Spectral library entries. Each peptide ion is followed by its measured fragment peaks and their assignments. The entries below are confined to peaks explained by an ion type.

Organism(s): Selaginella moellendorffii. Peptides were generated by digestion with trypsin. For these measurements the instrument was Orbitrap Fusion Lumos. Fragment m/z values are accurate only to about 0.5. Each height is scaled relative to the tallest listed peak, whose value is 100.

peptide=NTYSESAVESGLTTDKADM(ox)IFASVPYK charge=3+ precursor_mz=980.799
908.45 19 = y16++
935.72 33 = b18++
1045.08 21 = y19++
1065.82 15 = b20++
1094.97 38 = y20++
1173.83 28 = y22++
1174.43 33 = b22++
1238.57 27 = b12+
1282.04 100 = y24++
1363.57 97 = y25++
Confidence in the match: 99%

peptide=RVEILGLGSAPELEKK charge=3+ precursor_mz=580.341
391.51 16 = b7++
565.00 20 = y11++
574.67 21 = p-H2O+++
611.65 24 = b5+
668.64 54 = b6+ or b13++
743.55 100 = y6+
744.56 38 = y6+ M+1
781.69 36 = b7+
782.66 16 = b7+ M+1
814.65 21 = y7+
901.76 16 = y8+
958.80 21 = y9+
996.78 18 = b10+
Confidence in the match: 99%

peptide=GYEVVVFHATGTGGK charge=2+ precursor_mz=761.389
350.26 12 = b3+
548.40 14 = b5+
591.48 21 = y7+
619.54 10 = a6+
647.55 17 = b6+
648.63 8 = b6+ M+1
710.58 17 = y8-H2O+
728.58 60 = y8+
729.46 26 = y8+ M+1
752.39 59 = p-H2O++
858.60 12 = y9-NH3+
875.65 86 = y9+
876.55 29 = y9+ M+1
931.64 11 = b8+
974.70 100 = y10+
975.71 39 = y10+ M+1
1002.72 11 = b9+
1073.79 47 = y11+
1074.86 25 = y11+ M+1
1103.80 9 = b10+
Confidence in the match: 99%

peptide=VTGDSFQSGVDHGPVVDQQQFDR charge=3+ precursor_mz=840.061
742.75 8 = b15++
771.11 10 = y13++
773.79 10 = y21+++
807.42 26 = y22+++
820.38 7 = y14++
821.45 18 = y6+
822.42 39 = b8+
823.36 9 = b8+ M+1
892.80 25 = y16++
936.53 12 = y7+
937.71 6 = y7+ M+1
956.90 17 = y17++
1030.40 21 = y18++
1159.98 100 = y21++
1210.52 14 = y22++
Confidence in the match: 99%

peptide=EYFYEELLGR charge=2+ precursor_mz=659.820
232.18 41 = y2+
265.15 9 = a2+
293.13 16 = b2+
345.34 42 = y3+
422.25 21 = b3-H2O+
423.26 5 = b3-H2O+ M+1
440.19 20 = b3+
458.42 46 = y4+
459.27 8 = y4+ M+1
514.10 35 = y8++
585.38 33 = b4-H2O+
586.50 12 = b4-H2O+ M+1
587.57 72 = y5+
588.50 12 = y5+ M+1
603.45 8 = b4+
651.16 21 = p-H2O++
714.45 25 = b5-H2O+
715.41 12 = b5-H2O+ M+1
716.58 100 = y6+
717.50 29 = y6+ M+1
732.30 13 = b5+
843.47 46 = b6-H2O+
844.44 19 = b6-H2O+ M+1
861.55 16 = b6+
879.67 91 = y7+
880.61 38 = y7+ M+1
956.60 80 = b7-H2O+
957.61 27 = b7-H2O+ M+1
974.63 18 = b7+
975.53 6 = b7+ M+1
1026.74 70 = y8+
1027.76 29 = y8+ M+1
1069.64 84 = b8-H2O+
1070.64 25 = b8-H2O+ M+1
1087.75 37 = b8+
1088.82 17 = b8+ M+1
1127.66 5 = b9-NH3+
1144.88 5 = b9+
Confidence in the match: 99%